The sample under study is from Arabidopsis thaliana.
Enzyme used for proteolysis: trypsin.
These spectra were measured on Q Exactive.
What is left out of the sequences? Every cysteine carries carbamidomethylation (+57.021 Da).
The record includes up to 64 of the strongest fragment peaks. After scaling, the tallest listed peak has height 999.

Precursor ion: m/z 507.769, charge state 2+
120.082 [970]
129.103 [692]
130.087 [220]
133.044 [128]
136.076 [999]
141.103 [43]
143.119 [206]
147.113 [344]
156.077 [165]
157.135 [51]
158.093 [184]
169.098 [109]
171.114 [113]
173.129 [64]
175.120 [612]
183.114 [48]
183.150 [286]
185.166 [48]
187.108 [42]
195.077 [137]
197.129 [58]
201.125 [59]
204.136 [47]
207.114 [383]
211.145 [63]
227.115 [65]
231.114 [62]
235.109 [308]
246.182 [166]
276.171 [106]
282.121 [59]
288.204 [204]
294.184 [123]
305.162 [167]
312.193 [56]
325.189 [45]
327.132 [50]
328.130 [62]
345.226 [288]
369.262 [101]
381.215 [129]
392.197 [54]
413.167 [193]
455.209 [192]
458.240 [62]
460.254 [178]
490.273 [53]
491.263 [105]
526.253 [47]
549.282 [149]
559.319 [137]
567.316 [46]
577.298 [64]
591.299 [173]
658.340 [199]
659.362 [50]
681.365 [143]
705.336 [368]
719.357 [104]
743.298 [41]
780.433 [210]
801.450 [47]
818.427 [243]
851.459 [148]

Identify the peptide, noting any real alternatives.
YAVNSVSFK, probability 99%

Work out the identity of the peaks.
[(147.113, "y1"), (294.184, "y2"), (381.215, "y3"), (567.316, "y5"), (681.365, "y6"), (780.433, "y7"), (851.459, "y8"), (235.109, "b2"), (129.103, "y1-H2O"), (130.087, "y1-NH3"), (276.171, "y2-H2O"), (207.114, "a2"), (120.082, "Imm-F"), (136.076, "Imm-Y")]

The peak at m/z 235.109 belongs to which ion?
What appears at m/z 235.109 is b2, namely the first 2 residues (YA), charge 1+.

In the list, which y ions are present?
y1, y2, y3, y5, y6, y7 and y8.